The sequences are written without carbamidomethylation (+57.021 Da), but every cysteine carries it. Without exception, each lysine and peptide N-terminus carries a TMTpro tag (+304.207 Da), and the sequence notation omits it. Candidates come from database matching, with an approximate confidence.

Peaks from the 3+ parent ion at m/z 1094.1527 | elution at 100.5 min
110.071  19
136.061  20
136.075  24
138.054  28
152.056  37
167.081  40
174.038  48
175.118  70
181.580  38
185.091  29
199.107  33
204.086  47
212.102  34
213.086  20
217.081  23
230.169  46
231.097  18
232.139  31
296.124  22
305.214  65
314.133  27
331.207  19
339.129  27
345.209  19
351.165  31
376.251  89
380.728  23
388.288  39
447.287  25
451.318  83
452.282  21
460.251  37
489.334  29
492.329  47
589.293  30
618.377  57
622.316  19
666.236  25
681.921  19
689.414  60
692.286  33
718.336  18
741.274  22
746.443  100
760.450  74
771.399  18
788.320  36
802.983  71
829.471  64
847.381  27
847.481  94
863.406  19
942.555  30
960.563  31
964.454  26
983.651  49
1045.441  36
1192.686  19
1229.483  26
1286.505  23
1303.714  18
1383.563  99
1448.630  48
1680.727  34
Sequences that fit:
#1 ALEAASLSQQTPSLPGS(ph)DS(ph)EEEEEVGR - 0.70
#2 ALEAASLSQQT(ph)PSLPGSDS(ph)EEEEEVGR - 0.15
#3 ALEAASLSQQTPS(ph)LPGSDS(ph)EEEEEVGR - 0.10
#4 ALEAASLS(ph)QQTPSLPGSDS(ph)EEEEEVGR - 0.05
The peaks do not settle the modification site.
What each peak is, assuming the first:
ion	m/z
y1	175.118
y2	232.139
tag ion	305.214
y3	331.207
b1	376.251
y4	460.251
b2	489.334
y5	589.293
b3	618.377
b4	689.414
y6	718.336
y13-98^2	741.274
b5	760.450
b6-18	829.471
y7	847.381
b6	847.481
b7-18	942.555
b7	960.563
y9-98	1045.441
b10	1303.714

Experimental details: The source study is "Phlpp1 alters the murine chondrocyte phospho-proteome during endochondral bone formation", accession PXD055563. The origin of the sample is Mus musculus. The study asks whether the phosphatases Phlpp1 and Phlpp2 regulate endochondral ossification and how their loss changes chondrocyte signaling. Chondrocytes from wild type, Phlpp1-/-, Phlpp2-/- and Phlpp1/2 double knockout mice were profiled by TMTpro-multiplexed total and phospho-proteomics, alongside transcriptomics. Recorded for this sample: material: chondrocytes; extract: phosphopeptide enriched (Fe-NTA); fraction: 01. The enzyme used for digestion was trypsin. The mass spectrometer was Orbitrap Fusion Lumos.